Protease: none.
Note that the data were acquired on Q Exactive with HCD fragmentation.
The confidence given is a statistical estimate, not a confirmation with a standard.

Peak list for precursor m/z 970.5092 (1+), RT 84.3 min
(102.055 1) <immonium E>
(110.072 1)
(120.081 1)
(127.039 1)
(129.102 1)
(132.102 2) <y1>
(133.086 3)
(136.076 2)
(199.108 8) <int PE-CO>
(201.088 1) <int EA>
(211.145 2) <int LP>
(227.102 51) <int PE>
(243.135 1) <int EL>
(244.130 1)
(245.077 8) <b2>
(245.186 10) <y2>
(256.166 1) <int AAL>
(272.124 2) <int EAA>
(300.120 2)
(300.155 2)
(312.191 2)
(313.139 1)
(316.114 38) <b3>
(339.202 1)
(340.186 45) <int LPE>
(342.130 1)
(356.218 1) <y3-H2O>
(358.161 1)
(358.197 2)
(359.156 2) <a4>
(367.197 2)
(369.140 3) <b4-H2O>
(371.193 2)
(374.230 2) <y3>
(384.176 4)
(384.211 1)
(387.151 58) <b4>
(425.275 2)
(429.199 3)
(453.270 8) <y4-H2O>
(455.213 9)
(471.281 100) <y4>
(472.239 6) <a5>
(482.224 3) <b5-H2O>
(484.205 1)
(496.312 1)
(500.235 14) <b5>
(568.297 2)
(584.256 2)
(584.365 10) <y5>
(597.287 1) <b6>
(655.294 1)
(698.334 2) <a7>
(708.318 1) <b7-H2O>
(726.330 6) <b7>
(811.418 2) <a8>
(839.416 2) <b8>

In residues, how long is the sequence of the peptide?
It contains 9 residues.

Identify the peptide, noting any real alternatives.
1. DEAALPELL (secure)

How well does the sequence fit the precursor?
Error 0.0 ppm vs. calculated m/z 970.5092.